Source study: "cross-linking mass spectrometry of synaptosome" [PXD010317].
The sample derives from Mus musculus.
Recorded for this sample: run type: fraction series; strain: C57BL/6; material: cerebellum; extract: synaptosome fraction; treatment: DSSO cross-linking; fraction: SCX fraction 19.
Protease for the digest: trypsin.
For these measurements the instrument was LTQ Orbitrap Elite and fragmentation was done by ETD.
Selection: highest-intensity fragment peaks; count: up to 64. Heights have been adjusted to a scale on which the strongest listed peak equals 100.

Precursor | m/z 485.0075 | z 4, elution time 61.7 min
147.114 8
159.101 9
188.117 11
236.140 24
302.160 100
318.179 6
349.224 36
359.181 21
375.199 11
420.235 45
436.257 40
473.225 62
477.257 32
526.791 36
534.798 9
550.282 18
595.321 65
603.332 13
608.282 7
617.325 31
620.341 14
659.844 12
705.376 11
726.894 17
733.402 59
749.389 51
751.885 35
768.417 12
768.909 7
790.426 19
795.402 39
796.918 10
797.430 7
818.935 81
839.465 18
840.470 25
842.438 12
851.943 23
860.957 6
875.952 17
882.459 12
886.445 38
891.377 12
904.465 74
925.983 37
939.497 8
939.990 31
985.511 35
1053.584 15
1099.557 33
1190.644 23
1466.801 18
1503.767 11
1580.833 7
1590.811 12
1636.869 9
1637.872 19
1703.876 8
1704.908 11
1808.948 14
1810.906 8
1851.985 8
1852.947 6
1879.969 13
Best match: AFLSSPEHVNRPINGNGK
Conf.: 99%
Mods: none | Molecular formula: C84H133N27O26 | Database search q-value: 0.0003 | Order not shown by the fragments: S5-P6, R11-I13
Annotated peaks: y1 (147.11), z2 (188.12), c2 (236.14), z3 (302.16), y3 (318.18), c3 (349.22), z4 (359.18), y4 (375.20), z8^2 (420.24), c4 (436.26), z5 (473.23), z9^2 (477.26), z10^2 (526.79), c10^2 (550.28), z11^2 (595.32), z17^3 (617.33), c6 (620.34), z12^2 (659.84), c13^2 (733.40), c7 (749.39), z14^2 (751.89), c14^2 (790.43), z15^2 (795.40), c15^2 (818.94), z8 (839.47), z8+H (840.47), z16^2 (851.94), c16^2 (875.95), c8 (886.45), c17^2 (904.47), c9 (985.51), z10+H (1053.58), c10 (1099.56), z11+H (1190.64), z14+H (1503.77), z15+H (1590.81), c15 (1636.87)